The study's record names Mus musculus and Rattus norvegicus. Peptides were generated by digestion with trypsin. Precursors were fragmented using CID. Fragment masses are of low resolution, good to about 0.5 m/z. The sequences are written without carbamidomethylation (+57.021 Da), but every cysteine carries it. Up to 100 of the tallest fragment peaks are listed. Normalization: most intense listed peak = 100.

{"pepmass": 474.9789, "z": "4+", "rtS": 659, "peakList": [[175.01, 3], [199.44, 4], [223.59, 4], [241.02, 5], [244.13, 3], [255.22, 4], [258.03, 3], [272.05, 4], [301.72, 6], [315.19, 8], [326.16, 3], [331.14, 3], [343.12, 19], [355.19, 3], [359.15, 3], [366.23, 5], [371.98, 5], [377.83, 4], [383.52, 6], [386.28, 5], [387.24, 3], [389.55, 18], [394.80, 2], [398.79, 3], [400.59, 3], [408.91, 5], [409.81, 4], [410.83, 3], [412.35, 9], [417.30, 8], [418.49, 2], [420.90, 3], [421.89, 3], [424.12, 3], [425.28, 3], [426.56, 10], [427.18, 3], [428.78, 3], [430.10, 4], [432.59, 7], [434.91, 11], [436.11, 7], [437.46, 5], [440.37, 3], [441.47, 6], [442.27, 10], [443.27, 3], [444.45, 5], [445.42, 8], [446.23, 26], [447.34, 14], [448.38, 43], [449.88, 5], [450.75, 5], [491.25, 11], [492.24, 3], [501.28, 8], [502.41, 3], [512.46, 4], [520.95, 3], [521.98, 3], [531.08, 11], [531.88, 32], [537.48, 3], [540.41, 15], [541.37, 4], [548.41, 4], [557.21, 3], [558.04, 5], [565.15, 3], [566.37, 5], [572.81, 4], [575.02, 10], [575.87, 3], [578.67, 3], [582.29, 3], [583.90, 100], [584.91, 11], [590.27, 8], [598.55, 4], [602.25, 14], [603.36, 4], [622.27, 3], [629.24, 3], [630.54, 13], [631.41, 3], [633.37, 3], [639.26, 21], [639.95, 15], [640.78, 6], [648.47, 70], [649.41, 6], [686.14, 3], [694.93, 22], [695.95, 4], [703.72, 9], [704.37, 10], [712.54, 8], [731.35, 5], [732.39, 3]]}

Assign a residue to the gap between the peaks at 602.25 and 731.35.
The two peaks differ by 129.10; this matches glutamate (E), residue mass 129.04.

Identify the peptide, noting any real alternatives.
DRAMQESQQGHKGEAPK, probability 99%

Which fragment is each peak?
272.05 b2 | 343.12 b3 | 412.35 y8^2 | 446.23 a4 | 501.28 y5 | 502.41 y5+i | 540.41 y10^2 | 583.90 y11^2 | 602.25 b5 | 603.36 b5+i | 648.47 y12^2 | 712.54 y13^2 | 731.35 b6 | 732.39 b6+i

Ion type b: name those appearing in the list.
b2, b3, b5 and b6.